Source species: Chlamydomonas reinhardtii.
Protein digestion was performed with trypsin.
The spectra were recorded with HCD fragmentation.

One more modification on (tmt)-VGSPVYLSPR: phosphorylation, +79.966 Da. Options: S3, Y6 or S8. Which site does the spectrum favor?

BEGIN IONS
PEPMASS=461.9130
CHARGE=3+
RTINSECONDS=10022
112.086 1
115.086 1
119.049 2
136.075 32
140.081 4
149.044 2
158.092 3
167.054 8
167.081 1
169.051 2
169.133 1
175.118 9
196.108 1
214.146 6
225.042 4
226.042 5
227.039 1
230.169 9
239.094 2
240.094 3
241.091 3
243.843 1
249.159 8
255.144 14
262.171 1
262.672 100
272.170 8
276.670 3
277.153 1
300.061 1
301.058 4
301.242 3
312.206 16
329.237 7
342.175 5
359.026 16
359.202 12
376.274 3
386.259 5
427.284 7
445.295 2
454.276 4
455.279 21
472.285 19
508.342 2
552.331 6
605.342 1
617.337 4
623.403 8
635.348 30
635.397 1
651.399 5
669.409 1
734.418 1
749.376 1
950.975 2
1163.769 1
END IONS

Supporting ion data: y5 at 635.348, y6 at 734.418 and b5 at 749.376. Fit: S3, not Y6. y3 at 359.202, y4 at 472.285 and y5 at 635.348 can be matched with the modification on S3, but not with it on S8. S3 bears the modification, and the peptide is (tmt)-VGS(ph)PVYLSPR.

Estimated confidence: very strong, 99%
Peak assignments: immonium Y 136.075 | y5 635.348 | b3-H3PO4 455.279 | y4 472.285 | y2-NH3 255.144 | y3 359.202 | y1 175.118 | whole tag 230.169 | y2 272.170 | internal-YL-CO 249.159 | b1 329.237 | b4-H3PO4 552.331 | y3-NH3 342.175 | b5-H3PO4 651.399 | b2 386.259 | y4-H2O 454.276 | y5-H2O 617.337 | a1 301.242 | y1-NH3 158.092 | b5 749.376 | internal-YL 277.153 | immonium R-NH3 112.086 | y6 734.418